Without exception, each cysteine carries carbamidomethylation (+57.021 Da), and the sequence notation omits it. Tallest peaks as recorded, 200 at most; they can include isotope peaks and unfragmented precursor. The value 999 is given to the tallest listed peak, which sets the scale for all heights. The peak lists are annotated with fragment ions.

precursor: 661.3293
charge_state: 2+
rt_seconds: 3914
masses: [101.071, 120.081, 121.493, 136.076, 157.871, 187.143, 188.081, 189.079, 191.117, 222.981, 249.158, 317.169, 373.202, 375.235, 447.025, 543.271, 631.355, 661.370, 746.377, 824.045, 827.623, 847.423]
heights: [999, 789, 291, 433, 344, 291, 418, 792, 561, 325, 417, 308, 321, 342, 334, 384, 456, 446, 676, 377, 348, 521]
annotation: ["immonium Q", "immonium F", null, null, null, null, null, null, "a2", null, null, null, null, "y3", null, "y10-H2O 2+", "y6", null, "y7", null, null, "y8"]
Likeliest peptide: FAQQTDAGQLSR 90%
Elemental formula: C55H88N18O20; Mass error: +1.4 ppm; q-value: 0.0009; Precursor neutral mass: 1320.644 Da; Order taken from the database: F1-Q4, A7-Q9, L10-R12

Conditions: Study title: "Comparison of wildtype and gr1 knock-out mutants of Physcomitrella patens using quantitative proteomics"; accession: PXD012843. The biological material was derived from Physcomitrium patens. Sample conditions: material: protonema; treatment: high light; time: 1 h; mixed genotypes: wild type background (plastid roGFP2 sensor line) and gr1 knockout. Proteolytic enzyme: trypsin. The spectra come from Q Exactive, and fragmentation was by HCD.